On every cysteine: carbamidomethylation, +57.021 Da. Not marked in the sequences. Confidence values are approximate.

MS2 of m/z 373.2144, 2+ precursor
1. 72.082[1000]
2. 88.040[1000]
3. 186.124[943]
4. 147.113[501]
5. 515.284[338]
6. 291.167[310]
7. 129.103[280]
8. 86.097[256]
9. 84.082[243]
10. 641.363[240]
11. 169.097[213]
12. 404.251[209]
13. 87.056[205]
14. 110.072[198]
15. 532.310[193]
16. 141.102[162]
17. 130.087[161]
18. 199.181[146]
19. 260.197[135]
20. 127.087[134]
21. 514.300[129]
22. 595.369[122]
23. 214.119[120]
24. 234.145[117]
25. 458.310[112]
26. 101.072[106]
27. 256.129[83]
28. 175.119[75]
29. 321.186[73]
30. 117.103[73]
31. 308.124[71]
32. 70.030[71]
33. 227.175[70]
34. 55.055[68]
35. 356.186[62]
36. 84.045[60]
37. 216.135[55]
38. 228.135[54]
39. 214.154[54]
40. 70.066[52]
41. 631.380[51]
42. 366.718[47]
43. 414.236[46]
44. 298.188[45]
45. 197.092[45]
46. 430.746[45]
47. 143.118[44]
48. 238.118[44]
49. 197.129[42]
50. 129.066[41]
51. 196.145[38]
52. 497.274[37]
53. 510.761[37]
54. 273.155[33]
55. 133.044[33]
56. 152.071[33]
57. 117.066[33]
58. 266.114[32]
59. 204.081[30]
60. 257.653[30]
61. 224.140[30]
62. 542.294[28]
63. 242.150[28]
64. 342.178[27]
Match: NVQIGSK
Confidence: very high, 99%
Molecular formula: C31H56N10O11
Explained intensity: 59%
Backbone bonds with an ion: 6 of 6
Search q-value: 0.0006
Residues the ladder does not order: none
Assignments:
- imm V, 72.082
- imm Q-NH3, 84.045
- imm K-NH3, 84.082
- imm L/I, 86.097
- a1, 87.056
- imm Q, 101.072
- y1-H2O, 129.103
- y1-NH3, 130.087
- y1, 147.113
- a2, 186.124
- b2-NH3, 197.092
- b2, 214.119
- QI-CO internal, 214.154
- y2-H2O, 216.135
- VQ internal, 228.135
- y2, 234.145
- QI internal, 242.150
- y5-H2O^2+, 257.653
- y3-H2O, 273.155
- y3, 291.167
- b3, 342.178
- y4, 404.251
- y5-H2O, 514.300
- y5-NH3, 515.284
- y5, 532.310
- y6, 631.380

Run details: Digestion: trypsin. Fragmentation by HCD.